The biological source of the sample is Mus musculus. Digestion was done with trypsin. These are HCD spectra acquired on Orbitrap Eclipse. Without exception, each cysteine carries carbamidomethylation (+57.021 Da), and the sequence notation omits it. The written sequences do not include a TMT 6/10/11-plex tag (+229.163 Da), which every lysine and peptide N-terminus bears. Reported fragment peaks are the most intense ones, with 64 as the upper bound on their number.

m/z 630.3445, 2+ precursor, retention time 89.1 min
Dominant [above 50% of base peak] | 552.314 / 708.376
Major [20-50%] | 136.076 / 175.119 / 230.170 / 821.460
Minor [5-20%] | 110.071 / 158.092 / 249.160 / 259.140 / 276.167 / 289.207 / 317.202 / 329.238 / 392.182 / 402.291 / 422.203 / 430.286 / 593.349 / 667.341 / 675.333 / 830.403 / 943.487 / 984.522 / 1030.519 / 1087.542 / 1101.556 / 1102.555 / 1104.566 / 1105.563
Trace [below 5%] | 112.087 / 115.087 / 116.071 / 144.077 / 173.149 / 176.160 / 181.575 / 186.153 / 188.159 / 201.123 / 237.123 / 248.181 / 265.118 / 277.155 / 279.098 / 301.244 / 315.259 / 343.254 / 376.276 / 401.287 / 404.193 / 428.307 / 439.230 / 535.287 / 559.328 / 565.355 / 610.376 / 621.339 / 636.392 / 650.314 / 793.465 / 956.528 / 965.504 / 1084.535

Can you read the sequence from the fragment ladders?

Converting the precursor at m/z 630.3445 (2+) to neutral mass gives 1258.674 Da.

Starting from water plus a proton (19.018), the y series reads from the C-terminus:
y1 175.119: +156.101 = R
y2 276.167: +101.048 = T
y3 439.230: +163.063 = Y
y4 552.314: +113.084 = L/I
y5 667.341: +115.027 = D
y6 830.403: +163.062 = Y
y7 943.487: +113.084 = L/I
Difference between MH+ and the last y ion: 316.19 = S with the terminal +229.16

b ladder, read from the N-terminal end, beginning with a proton (1.007):
b1 317.202: +316.195 = S with the terminal +229.16
b2 430.286: +113.084 = L/I
b3 593.349: +163.063 = Y
b4 708.376: +115.027 = D
b5 821.460: +113.084 = L/I
b6 984.522: +163.062 = Y
Beyond the last b ion, up to the whole peptide (MH+, less water): 257.15 = a gap that fits R + T (order open)

Calculated mass 1258.676 Da; matched peptide SLYDLYTR. Telling L from I takes more than these masses.

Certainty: 99%
Labelled peaks: 112.087 is immonium R-17, 136.076 is immonium Y, 158.092 is y1-17, 175.119 is y1, 230.170 is tag ion, 237.123 is YT-28 internal, 249.160 is LY-28 internal, 259.140 is y2-17, 265.118 is YT internal, 276.167 is y2, 277.155 is LY internal, 279.098 is YD internal, 289.207 is a1, 317.202 is b1, 392.182 is LYD internal, 402.291 is a2, 422.203 is y3-17, 430.286 is b2, 439.230 is y3, 535.287 is y4-17, 552.314 is y4, 565.355 is a3, 593.349 is b3, 621.339 is precursor-18^2, 650.314 is y5-17, 667.341 is y5, 708.376 is b4, 793.465 is a5, 821.460 is b5, 830.403 is y6, 943.487 is y7, 956.528 is a6, 984.522 is b6